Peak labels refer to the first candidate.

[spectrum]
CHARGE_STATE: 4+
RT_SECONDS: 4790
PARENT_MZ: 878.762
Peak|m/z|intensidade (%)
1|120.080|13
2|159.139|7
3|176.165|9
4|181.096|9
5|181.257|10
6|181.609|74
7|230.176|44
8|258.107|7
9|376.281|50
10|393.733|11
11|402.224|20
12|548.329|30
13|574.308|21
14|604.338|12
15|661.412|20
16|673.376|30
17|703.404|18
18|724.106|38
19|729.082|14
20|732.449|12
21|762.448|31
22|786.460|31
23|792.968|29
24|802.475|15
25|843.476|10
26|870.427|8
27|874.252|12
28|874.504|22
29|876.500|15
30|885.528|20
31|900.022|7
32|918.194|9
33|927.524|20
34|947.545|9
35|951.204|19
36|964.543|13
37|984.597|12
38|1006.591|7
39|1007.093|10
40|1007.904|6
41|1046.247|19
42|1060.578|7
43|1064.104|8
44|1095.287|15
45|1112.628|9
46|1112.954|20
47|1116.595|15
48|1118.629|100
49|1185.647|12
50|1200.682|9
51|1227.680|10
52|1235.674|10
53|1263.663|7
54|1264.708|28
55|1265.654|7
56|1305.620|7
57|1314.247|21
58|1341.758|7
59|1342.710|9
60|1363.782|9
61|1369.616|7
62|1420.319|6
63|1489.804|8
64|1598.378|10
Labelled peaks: y(1) at 376.281 | b(2) at 402.224 | y(3) at 548.329 | b(4) at 574.308 | y(4) at 661.412 | b(5) at 673.376 | y(16)+++ at 724.106 | b(17)+++ at 729.082 | y(5) at 732.449 | y(17)+++ at 762.448 | b(6) at 786.460 | y(13)++ at 792.968 | y(20)+++ at 843.476 | parent-H2O++++ at 874.252 | parent-NH3++++ at 874.504 | y(21)+++ at 876.500 | b(7) at 885.528 | b(14)++ at 900.022 | b(23)+++ at 927.524 | y(7) at 947.545 | b(24)+++ at 951.204 | b(15)++ at 964.543 | b(8) at 984.597 | b(26)+++ at 1007.904 | b(27)+++ at 1046.247 | y(18)++ at 1200.682 | b(11) at 1227.680 | y(20)++ at 1264.708 | y(21)++ at 1314.247 | b(12) at 1342.710 | y(22)++ at 1363.782 | y(23)++ at 1420.319
Best hit: (+229.16)-GDATVLVVGADDK(+229.16)VETRPIVASQAIGDK(+229.16) (99%)
Calculated monoisotopic mass: 3510.9866 Da | Share of listed intensity explained: 54% | Species: Escherichia coli | Measured neutral mass: 3511.019 Da | Order taken from the database: G1-D2, A3-T4, G9-A10, K13-V14, T16-R17, P18-A21, S22-Q23

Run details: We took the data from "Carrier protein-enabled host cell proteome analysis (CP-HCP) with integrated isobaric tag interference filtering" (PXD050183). The biological material was derived from Escherichia coli. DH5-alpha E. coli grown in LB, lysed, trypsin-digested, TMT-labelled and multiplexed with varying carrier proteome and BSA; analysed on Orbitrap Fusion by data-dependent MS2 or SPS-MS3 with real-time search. Recorded for this sample: strain: DH5-alpha; material: cell lysate digest; medium: LB broth. Proteolytic enzyme: trypsin. Mass spectrometer Orbitrap Fusion, fragmentation HCD.